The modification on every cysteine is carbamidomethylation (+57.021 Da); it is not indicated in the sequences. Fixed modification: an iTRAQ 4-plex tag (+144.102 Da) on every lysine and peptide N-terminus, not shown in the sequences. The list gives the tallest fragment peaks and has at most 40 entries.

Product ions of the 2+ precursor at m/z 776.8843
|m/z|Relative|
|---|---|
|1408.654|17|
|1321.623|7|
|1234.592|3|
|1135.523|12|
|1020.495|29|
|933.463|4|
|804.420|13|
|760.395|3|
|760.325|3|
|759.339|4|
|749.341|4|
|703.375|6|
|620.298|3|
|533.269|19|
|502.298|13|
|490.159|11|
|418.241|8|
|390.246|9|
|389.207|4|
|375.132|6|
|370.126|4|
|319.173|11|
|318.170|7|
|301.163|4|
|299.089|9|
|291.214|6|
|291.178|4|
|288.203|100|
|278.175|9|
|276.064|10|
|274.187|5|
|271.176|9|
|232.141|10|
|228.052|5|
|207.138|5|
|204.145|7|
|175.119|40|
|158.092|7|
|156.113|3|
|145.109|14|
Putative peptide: SSVDSETGQTEIR
P(correct): 99%
Calculated mass: 1551.7498 Da
Explained intensity: 73%
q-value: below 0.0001
Protein: Coiled-coil domain-containing protein 40 (Ccdc40, Q8BI79)
Species: Mus musculus
Neutral mass: 1551.754 Da
Ions assigned: 288.20 y2, 175.12 y1, 1020.50 y9, 533.27 b4, 145.11 intact tag, 804.42 y7, 1135.52 y10, 319.17 b2, 232.14 b1, 271.18 y2-17, 390.25 a3, 418.24 b3, 204.15 a1, 158.09 y1-17, 1321.62 y12, 703.38 y6, 749.34 b6, 933.46 y8, 301.16 b2-18, 291.18 a2, 1234.59 y11, 620.30 b5

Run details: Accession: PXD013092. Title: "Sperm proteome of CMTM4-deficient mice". Organism of origin: Mus musculus. Sample details: material: sperm; itraq mix: Cmtm4 knockout and wild type. Digestion: trypsin. Run on Q Exactive.